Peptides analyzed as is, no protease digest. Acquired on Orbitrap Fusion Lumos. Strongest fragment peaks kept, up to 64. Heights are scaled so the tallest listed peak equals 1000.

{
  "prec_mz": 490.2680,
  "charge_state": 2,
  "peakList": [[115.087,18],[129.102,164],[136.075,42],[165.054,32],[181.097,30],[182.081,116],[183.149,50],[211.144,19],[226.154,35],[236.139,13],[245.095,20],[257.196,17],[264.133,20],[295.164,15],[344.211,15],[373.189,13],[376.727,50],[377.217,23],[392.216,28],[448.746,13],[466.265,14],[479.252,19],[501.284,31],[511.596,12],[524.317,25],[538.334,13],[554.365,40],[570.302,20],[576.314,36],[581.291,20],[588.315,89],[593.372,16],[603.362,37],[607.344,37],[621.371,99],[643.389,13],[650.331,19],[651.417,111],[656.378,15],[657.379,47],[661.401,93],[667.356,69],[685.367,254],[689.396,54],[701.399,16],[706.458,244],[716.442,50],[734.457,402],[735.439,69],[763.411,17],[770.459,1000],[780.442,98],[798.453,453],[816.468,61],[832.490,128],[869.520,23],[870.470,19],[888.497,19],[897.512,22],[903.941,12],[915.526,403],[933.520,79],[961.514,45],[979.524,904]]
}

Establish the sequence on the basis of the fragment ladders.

The 2+ precursor at m/z 490.2680 corresponds to a neutral mass of 978.521 Da.

y ladder, read from the C-terminal end, beginning with water plus a proton (19.018):
y1 182.081: +163.063 = Y
y2 295.164: +113.083 = L/I
y3 392.216: +97.052 = P
y4 479.252: +87.036 = S
y5 607.344: +128.092 = K
y6 735.439: +128.095 = K
y7 832.490: +97.051 = P
From the last y ion up to MH+: 147.04 = M(+15.99)

The b ions, taken from the N-terminus, build up from a proton (1.007):
b2 245.095: +244.088 = tentatively D + E, or M(+15.99) + P, order unknown
b3 373.189: +128.094 = K
b4 501.284: +128.095 = K
b5 588.315: +87.031 = S
b6 685.367: +97.052 = P
b7 798.453: +113.086 = L/I
Step from the final b ion to the whole peptide (MH+ - H2O): 163.07 = Y

The matched peptide reads M(ox)PKKSPIY and has a calculated mass of 978.521 Da. Caveat: nothing in these steps tells L from I.

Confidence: 0.99
Annotation:
770.459  a7+
979.524  parent+
798.453  b7+
734.457  b7-CH4SO+
685.367  b6+
832.490  y7+
182.081  y1+
651.417  int(PKKSPI)
621.371  b6-CH4SO+
780.442  b7-H2O+
588.315  b5+
667.356  b6-H2O+
735.439  y6+
136.075  imm Y
607.344  y5+
501.284  b4+
181.097  b2-CH4SO+
392.216  y3+
524.317  b5-CH4SO+
570.302  b5-H2O+
245.095  b2+
479.252  y4+
295.164  y2+
538.334  int(PKKSP)
373.189  b3+